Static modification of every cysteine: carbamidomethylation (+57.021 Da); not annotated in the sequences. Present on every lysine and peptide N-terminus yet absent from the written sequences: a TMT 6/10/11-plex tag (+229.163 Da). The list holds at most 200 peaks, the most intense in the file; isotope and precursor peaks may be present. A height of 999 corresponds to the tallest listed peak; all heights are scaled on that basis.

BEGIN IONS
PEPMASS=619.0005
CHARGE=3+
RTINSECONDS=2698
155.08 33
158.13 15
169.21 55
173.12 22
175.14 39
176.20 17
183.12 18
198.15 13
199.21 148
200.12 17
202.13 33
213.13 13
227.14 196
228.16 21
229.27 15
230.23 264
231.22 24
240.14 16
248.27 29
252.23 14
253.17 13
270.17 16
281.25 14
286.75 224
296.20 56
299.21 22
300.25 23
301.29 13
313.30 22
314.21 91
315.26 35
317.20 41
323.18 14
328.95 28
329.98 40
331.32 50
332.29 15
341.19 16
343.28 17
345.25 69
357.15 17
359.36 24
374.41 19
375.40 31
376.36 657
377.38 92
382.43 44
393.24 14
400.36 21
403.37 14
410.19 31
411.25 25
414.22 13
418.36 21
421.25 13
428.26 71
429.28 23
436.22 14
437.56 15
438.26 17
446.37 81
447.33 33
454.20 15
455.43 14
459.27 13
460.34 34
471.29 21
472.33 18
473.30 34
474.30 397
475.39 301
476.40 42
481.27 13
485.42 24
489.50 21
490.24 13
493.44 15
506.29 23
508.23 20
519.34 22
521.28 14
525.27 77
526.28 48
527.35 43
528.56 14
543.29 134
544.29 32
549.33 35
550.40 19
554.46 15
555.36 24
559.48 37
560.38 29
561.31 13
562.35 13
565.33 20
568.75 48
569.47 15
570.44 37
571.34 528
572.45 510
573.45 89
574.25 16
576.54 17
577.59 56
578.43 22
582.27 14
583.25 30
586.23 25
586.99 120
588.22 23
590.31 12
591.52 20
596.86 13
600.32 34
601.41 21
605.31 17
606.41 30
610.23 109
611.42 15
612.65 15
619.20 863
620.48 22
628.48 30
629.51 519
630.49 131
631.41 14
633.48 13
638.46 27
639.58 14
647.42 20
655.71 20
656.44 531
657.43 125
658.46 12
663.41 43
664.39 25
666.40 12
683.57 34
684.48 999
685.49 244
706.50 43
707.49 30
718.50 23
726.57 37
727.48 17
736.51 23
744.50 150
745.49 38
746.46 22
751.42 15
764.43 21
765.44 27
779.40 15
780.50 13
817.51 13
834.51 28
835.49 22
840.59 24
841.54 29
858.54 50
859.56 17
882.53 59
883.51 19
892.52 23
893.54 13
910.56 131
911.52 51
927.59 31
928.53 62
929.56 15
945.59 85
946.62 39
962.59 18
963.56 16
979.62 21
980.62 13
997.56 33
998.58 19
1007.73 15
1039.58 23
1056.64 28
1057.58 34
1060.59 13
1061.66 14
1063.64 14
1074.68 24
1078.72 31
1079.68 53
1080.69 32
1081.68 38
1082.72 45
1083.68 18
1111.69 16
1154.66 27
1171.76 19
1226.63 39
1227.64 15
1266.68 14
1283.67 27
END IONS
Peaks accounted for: nothing assigned
Rank 1: no reliable match
Measured neutral mass: 1853.980 Da

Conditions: Species of origin: Homo sapiens. Enzymatic digestion was performed using trypsin. Instrument = Orbitrap Fusion; fragmentation = HCD. Fragment m/z values are accurate only to about 0.5.